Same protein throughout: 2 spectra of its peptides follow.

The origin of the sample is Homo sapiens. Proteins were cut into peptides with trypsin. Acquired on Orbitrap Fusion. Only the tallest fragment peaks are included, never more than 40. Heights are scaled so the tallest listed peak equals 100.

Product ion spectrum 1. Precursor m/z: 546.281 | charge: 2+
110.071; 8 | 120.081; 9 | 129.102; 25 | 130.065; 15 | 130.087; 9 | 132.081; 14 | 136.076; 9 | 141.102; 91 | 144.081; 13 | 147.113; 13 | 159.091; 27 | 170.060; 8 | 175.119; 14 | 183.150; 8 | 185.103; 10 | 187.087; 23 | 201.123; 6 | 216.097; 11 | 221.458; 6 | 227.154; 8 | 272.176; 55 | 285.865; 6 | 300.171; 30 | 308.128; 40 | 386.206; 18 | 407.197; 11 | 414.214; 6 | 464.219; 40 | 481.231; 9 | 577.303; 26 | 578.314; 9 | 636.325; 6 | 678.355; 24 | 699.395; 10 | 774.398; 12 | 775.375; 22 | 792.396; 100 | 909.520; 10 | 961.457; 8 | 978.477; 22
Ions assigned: 792.396: y7, 272.176: a2, 308.128: y2, 464.219: y4, 300.171: b2, 159.091: imm(W), 577.303: y5, 129.102: y1-H2O, 678.355: y6, 775.375: y7-NH3, 978.477: y8, 386.206: internal NTLG, 147.113: y1, 216.097: internal NT, 407.197: y3, 481.231: y8-NH3++, 130.087: y1-NH3, 414.214: b3
Match: LWNTLGVC[+58.0055]K (prob. 0.99)

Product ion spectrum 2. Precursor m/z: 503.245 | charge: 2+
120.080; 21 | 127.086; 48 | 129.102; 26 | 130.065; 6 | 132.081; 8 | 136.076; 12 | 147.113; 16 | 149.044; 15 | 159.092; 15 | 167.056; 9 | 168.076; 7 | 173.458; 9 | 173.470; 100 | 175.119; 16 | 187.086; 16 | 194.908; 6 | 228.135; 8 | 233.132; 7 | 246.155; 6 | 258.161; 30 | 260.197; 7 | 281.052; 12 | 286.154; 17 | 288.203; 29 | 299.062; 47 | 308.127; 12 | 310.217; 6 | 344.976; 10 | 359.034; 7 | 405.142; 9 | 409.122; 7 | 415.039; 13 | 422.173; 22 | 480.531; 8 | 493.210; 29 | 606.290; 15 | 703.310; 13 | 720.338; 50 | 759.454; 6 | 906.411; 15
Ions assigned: 720.338: y6, 258.161: a2, 493.210: y4, 129.102: y1-H2O, 422.173: y3, 286.154: b2, 147.113: y1, 606.290: y5, 159.092: imm(W), 906.411: y7, 703.310: y6-NH3, 308.127: y2, 405.142: y3-NH3
Match: VWNLANC[+58.0055]K (prob. 0.99)

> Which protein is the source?
Small ribosomal subunit protein RACK1 (RACK1, P63244).

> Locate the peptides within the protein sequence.
LWNTLGVCK (131-139), VWNLANCK (176-183).

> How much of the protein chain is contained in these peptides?
17 out of 317 residues (5%).